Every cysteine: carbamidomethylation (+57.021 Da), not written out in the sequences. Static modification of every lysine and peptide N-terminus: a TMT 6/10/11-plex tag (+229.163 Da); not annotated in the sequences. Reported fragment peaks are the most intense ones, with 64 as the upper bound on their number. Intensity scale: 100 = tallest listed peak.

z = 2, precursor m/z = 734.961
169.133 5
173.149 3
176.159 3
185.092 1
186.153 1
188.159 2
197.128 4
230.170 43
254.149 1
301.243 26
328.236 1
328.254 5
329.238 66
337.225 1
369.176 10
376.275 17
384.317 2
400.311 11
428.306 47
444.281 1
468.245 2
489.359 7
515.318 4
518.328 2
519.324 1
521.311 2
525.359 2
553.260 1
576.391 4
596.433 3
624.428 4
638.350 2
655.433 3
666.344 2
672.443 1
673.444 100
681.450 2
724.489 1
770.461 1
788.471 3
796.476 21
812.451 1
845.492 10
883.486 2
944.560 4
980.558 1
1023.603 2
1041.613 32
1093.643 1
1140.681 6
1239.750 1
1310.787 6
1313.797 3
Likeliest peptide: VVPVGDPSLK (prob. 99%)
Molecular formula: C62[13C]8H119N13[15N]2O18
Monoisotopic mass: 1467.9067 Da
Matched intensity: 90%
Bonds covered: 9 of 9
Peak identities: y1 376.275; y2 489.359; y3 576.391; y4 673.444; y5 788.471; y6 845.492; y7 944.560; y8 1041.613; y8^2 521.311; y9 1140.681; b1 329.238; b2 428.306; b3 525.359; b4 624.428; b5 681.450; b6 796.476; b8 980.558; b9 1093.643; y4-H2O 655.433; y5-H2O 770.461; y8-H2O 1023.603; a1 301.243; a2 400.311; a4 596.433; internal-VP-CO 169.133; internal-PS 185.092; internal-VP 197.128; internal-PVG 254.149; internal-PVGD 369.176; internal-PVGDPS 553.260; whole tag 230.170

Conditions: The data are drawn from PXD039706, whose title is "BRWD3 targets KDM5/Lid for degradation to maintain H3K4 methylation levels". This one is from Drosophila melanogaster. Experimental condition: material: embryos; time: 18-24 h after egg laying; extract: anti-HA immunoprecipitation; mixed conditions: BRWD3-HA IP and Oregon-R control IP, 3 replicates each. Digestion enzyme: trypsin. For these measurements the instrument was Orbitrap Fusion and fragmentation was done by HCD.